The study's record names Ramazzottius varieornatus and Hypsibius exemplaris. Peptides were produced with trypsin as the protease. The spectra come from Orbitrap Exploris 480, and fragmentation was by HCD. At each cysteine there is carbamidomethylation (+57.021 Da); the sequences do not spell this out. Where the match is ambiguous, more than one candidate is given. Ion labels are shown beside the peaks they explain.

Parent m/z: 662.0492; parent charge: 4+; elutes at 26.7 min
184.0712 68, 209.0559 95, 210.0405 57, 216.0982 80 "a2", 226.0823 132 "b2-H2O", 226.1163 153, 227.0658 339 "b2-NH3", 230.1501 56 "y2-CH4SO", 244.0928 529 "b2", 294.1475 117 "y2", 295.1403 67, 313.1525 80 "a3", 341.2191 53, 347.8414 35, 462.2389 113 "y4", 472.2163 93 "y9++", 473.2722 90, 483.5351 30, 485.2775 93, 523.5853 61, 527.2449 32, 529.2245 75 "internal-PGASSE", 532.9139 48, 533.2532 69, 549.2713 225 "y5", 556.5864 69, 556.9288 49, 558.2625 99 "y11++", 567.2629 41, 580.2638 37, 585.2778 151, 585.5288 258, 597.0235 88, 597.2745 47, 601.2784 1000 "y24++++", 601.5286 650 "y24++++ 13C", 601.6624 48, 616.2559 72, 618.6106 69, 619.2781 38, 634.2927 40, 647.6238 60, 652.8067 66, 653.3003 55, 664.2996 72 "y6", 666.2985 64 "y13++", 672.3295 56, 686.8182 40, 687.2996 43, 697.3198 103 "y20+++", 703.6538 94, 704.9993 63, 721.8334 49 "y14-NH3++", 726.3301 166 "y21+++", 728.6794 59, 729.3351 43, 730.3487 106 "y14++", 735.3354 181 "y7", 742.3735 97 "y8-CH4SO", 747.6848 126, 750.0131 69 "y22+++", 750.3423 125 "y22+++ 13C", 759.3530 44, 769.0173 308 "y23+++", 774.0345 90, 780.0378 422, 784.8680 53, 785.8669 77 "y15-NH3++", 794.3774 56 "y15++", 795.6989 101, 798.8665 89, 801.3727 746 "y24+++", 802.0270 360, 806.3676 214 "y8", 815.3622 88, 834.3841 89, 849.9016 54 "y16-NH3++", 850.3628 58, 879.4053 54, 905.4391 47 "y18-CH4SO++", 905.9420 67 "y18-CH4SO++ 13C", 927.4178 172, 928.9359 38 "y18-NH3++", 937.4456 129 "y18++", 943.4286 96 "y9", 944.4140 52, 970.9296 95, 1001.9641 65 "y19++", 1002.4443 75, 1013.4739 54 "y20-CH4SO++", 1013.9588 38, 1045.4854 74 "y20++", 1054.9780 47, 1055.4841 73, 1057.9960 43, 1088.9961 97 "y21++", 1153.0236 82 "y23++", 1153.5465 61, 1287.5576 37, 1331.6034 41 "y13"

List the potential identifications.
1. DQPGASSESAQQKTDATHAADSPAM(ox)K - secure